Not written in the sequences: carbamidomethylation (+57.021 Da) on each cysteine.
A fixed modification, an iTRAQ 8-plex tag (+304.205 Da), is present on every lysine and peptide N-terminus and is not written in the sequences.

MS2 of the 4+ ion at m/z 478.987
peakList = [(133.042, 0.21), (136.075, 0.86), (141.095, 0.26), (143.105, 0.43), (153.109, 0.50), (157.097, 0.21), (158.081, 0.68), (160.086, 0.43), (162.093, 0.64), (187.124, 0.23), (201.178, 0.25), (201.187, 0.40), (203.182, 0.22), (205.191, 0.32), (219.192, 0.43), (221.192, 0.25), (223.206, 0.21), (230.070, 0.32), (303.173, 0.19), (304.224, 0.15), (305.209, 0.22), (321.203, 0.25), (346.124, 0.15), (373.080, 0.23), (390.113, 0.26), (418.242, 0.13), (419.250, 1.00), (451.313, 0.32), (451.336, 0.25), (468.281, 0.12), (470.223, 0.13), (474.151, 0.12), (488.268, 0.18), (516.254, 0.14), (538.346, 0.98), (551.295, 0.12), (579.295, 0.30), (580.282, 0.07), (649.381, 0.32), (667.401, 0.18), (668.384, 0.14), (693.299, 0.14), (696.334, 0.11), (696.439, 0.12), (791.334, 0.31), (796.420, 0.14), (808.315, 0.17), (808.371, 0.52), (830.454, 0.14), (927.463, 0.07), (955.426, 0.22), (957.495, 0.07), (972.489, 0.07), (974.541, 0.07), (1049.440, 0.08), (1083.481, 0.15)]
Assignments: [(133.042, "C(cam) immonium"), (136.075, "Y immonium"), (305.209, "tag ion"), (419.250, "b1"), (451.313, "y1"), (538.346, "y2"), (551.295, "a2"), (579.295, "b2"), (649.381, "y3-H2O"), (667.401, "y3"), (791.334, "b4-NH3"), (808.371, "b4"), (830.454, "y4"), (955.426, "b5"), (1083.481, "b6")]
Candidate sequences:
1. NCNDFQYESK (prob. 99%)
Elemental formula: C68[13C]14H125N21[15N]2O27S; Monoisotopic mass: 1911.9246 Da; Explained intensity: 39%; Backbone bonds with an ion: 8 of 9; Stretches of unproven order: N3-D4

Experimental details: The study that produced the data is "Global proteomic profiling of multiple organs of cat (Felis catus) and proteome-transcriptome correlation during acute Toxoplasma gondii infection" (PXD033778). The sample was sourced from Felis catus. Sample conditions: time: 7 days post-infection. The digestion used trypsin. Spectrometer: TripleTOF 5600.